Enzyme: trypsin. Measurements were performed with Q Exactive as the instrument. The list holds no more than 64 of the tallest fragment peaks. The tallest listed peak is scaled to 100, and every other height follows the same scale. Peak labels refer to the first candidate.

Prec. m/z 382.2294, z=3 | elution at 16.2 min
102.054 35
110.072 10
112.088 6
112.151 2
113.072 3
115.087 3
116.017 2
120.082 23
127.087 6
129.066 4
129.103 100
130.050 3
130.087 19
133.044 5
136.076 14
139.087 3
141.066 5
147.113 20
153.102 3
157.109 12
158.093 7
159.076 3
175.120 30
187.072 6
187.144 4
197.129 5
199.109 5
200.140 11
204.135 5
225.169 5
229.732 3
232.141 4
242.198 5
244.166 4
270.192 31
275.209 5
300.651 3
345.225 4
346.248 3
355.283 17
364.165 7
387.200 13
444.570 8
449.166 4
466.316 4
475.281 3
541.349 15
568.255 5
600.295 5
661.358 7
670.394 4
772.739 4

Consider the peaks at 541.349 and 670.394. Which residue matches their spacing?
The gap equals 129.045 and corresponds to glutamate (E), which has a residue mass of 129.043.

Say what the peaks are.
- 147.11: y1
- 275.21: y2
- 346.25: y3
- 475.28: y4
- 661.36: y6
- 270.19: b2
- 541.35: b5
- 670.39: b6
- 129.10: y1-H2O
- 130.09: y1-NH3
- 127.09: b2-NH3²⁺
- 466.32: b4-H2O
- 242.20: a2
- 355.28: a3
- 102.05: imm(E)
- 112.09: imm(R-NH3)

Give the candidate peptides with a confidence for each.
RLLTGEEAKK
Conf.: 99%
Close rivals: none close

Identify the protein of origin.
Malonyl CoA-acyl carrier protein transacylase (HMPREF9195_00452, A0AA87NUH3, Treponema medium), residues 245 to 254.

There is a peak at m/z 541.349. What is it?
The ion observed at m/z 541.349 is b5. It represents the first 5 residues (RLLTG), charge 1+.

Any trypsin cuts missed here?
2 (after R1 and K9).

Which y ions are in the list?
y1, y2, y3, y4 and y6.